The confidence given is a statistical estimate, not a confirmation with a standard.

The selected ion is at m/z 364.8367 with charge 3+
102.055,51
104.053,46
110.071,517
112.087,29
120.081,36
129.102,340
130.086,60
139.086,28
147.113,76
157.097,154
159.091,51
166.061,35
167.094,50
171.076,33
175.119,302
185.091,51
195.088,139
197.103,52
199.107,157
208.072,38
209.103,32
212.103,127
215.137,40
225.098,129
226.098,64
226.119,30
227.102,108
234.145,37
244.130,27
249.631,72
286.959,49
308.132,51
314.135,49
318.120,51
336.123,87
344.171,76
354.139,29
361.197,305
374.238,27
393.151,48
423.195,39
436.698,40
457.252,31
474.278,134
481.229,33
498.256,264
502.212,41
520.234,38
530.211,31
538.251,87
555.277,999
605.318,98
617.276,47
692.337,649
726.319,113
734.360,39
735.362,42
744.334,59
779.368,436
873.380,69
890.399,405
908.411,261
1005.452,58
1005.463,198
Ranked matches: {"SPESHGHWR": 0.99}
Modifications: none | Molecular formula: C47H65N17O14 | Monoisotopic mass: 1091.4897 Da | Mass error: -1.3 ppm | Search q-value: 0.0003 | Residues the ladder does not order: none
Peak identities: 175.12 is y1, 361.20 is y2, 498.26 is y3, 249.63 is y3++, 555.28 is y4, 692.34 is y5, 779.37 is y6, 908.41 is y7, 1005.46 is y8, 185.09 is b2, 314.14 is b3, 344.17 is y2-NH3, 481.23 is y3-NH3, 538.25 is y4-NH3, 890.40 is y7-H2O, 157.10 is a2, 167.09 is internal HG-CO, 195.09 is internal HG, 197.10 is internal SH-CO, 199.11 is internal PE-CO, 225.10 is internal SH, 227.10 is internal PE, 354.14 is internal ESH, 102.06 is imm. E, 110.07 is imm. H, 112.09 is imm. R-NH3, 159.09 is imm. W

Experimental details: Peptides were generated by digestion with trypsin. The instrument used was Orbitrap Fusion Lumos.